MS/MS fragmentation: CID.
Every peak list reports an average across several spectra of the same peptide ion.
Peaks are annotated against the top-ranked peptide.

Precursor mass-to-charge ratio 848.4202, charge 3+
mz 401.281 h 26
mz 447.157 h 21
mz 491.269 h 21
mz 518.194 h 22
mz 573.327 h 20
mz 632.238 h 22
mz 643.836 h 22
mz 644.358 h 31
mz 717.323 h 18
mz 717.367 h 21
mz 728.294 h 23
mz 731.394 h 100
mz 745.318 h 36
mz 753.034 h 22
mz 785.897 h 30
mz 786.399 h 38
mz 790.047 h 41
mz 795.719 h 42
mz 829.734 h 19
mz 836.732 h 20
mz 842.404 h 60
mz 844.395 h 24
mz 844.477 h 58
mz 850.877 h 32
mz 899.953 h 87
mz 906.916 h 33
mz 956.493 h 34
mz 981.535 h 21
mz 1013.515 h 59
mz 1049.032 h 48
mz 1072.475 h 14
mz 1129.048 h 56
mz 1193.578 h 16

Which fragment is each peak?
401.281  y3
573.327  y5
644.358  y6
731.394  y7
844.477  y8
981.535  y9
491.269  y9^2
643.836  y12^2
717.367  y13^2
785.897  y14^2
899.953  y16^2
956.493  y17^2
1013.515  y18^2
1049.032  y19^2
1129.048  y20^2
753.034  y20^3
795.719  y21^3
447.157  b4
518.194  b5
632.238  b6
745.318  b7
906.916  b16^2
728.294  b7-NH3
717.323  a7
842.404  parent-H2O^3
786.399  y14^2 isotope

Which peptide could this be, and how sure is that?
{"GTQC[+57.0215]ANIVEHFGFTHLSAGDLLR": "99%"}